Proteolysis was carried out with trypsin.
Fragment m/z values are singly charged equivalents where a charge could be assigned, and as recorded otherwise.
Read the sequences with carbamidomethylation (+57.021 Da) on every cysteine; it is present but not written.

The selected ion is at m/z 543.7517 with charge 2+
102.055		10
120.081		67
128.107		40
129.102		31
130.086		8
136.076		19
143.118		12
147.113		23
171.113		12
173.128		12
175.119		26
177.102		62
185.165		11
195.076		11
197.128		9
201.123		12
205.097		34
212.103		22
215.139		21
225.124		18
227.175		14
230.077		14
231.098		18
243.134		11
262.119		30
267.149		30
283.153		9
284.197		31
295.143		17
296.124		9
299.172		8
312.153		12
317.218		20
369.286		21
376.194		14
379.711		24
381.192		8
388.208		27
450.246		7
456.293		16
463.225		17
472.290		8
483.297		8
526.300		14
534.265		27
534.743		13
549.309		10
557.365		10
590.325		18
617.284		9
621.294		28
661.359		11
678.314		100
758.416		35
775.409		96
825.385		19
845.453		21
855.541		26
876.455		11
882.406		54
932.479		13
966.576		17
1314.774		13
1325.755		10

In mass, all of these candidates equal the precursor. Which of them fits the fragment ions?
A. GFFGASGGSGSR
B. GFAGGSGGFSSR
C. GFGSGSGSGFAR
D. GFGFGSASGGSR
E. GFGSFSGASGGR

Best fit: D
b and y ions matched in the spectrum: 5 for A, 3 for B, 6 for C, 10 for D and 6 for E.

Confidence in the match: 99%
Marked peaks: 120.081 imm. F | 175.119 y1 | 177.102 a2 | 205.097 b2 | 262.119 b3 | 376.194 y4 | 463.225 y5 | 534.265 y6 | 534.743 precursor-H2O^2 | 621.294 y7 | 678.314 y8 | 825.385 y9 | 882.406 y10